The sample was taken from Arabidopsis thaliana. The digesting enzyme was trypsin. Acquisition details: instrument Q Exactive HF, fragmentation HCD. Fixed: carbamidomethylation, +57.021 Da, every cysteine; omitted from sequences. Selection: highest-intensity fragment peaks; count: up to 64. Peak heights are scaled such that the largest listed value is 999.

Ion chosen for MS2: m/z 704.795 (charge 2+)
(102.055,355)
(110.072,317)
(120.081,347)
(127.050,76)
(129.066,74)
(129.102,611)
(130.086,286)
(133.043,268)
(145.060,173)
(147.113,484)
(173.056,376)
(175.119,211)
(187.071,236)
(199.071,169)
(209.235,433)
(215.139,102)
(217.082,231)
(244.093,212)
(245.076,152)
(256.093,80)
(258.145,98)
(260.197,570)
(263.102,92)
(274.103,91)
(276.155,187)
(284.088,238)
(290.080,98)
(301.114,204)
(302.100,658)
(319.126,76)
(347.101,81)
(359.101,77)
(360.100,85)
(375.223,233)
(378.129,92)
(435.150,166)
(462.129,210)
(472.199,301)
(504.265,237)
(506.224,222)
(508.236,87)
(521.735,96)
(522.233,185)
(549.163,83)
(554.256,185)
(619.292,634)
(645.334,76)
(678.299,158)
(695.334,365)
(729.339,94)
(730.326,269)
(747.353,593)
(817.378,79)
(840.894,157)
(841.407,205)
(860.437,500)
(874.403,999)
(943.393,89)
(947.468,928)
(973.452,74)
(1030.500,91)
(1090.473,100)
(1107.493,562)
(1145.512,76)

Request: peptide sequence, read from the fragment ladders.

At charge 2+, a precursor m/z of 704.795 gives a neutral mass of 1407.575 Da.

y ladder from the C-terminus, baseline water + proton = 19.018:
y1 147.113: +128.095 = K
y2 260.197: +113.084 = L/I
y3 375.223: +115.026 = D
y4 504.265: +129.042 = E
y5 619.292: +115.027 = D
y6 747.353: +128.061 = Q
y7 860.437: +113.084 = L/I
y8 947.468: +87.031 = S
y9 1107.493: +160.025 = C(+57.02)
End of the y ladder to MH+: 301.09 = perhaps D + W (order unknown)

b ladder (N-terminus first), start = proton (1.007):
b2 173.056: +172.049 = perhaps D + G (order unknown)
b3 302.100: +129.044 = E
b4 462.129: +160.029 = C(+57.02)
b5 549.163: +87.034 = S

These steps get as far as <172.049>ECSLQDEDLK, leaving the gaps open. Leu and Ile weigh the same, so both are written L.

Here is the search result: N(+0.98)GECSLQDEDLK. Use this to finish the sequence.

N(+0.98)G accounts for the 172.049 gap (calc. 172.048).
Total: 1407.582 Da calculated, 1407.575 Da from the precursor.

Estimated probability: 0.98
Peak labels: y8 947.47, b3 302.10, y5 619.29, y1-H2O 129.10, y6 747.35, y2 260.20, y9 1107.49, y7 860.44, y1 147.11, b2 173.06, immonium E 102.06, y1-NH3 130.09, y6-NH3 730.33, immonium C(cam) 133.04, b3-H2O 284.09, y4 504.27, int. GE 187.07, y3 375.22, int. DE-CO 217.08, int. QD 244.09, b4 462.13, y9²⁺ 554.26, a2 145.06, int. DE 245.08, y9-NH3 1090.47, int. EC 290.08, y6-H2O 729.34, a3 274.10, b5 549.16, int. GEC 347.10